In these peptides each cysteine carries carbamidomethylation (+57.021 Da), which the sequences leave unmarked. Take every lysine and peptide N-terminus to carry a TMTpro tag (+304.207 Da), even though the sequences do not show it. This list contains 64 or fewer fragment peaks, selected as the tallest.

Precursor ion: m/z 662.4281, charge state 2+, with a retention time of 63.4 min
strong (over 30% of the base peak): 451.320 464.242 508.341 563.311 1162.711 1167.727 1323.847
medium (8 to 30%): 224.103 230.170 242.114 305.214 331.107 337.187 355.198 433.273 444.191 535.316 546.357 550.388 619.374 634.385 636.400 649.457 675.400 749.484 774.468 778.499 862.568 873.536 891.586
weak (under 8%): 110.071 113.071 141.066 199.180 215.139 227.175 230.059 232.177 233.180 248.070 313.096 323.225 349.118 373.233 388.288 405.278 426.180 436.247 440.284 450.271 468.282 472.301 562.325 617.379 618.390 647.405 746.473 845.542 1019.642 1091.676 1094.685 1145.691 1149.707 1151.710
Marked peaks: y1 +K 451.32, y2 +V 550.39, y3 +V 649.46, y5 +EI 891.59, b2 +GA 433.27, b4 +EI 675.40, b5 +V 774.47, b6 +V 873.54, a2 405.28, a4 647.41, a5 746.47, a6 845.54, precursor 1323.85, intact tag 305.21
Ranked matches:
- GAEIVVK 0.70
- GAIEVVK 0.25
These differ by one swap of neighbours.
Observed mass: 1322.842 Da

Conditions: The sample was prepared from Rattus norvegicus. Conditions of this sample: material: hippocampus; time: young adult (8 weeks old at start); tmt mix: ethanol gavage and water gavage rats; fraction: 5. Digest: trypsin. MS used: Q Exactive HF.